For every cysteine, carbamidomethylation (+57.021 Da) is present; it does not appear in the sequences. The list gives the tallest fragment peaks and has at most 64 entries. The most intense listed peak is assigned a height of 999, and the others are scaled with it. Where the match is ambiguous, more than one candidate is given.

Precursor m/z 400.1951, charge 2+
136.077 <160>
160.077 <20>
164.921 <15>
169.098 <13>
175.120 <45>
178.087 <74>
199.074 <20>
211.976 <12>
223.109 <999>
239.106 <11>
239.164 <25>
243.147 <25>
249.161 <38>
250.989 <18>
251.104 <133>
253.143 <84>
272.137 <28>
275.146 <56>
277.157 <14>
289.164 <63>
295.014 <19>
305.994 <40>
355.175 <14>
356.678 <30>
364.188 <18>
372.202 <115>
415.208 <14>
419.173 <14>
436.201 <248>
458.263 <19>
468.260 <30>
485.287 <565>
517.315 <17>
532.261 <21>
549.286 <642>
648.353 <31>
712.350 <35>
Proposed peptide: SYLM[+15.9949]NR (high)
Explained intensity: 88%
Protein's organism: Homo sapiens
Measured neutral mass: 798.376 Da
Stretches of unproven order: none
Marked peaks: 136.077: imm. Y, 175.120: y1, 223.109: a2, 243.147: y4-CH4SO++, 249.161: int(YL-CO), 251.104: b2, 272.137: y2-NH3, 275.146: y4++, 277.157: int(YL), 289.164: y2, 356.678: y5++, 364.188: b3, 372.202: y3-CH4SO, 419.173: y3-NH3, 436.201: y3, 485.287: y4-CH4SO, 532.261: y4-NH3, 549.286: y4, 648.353: y5-CH4SO, 712.350: y5

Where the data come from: Organism(s): Homo sapiens. Digested with trypsin. Method used for fragmentation: HCD.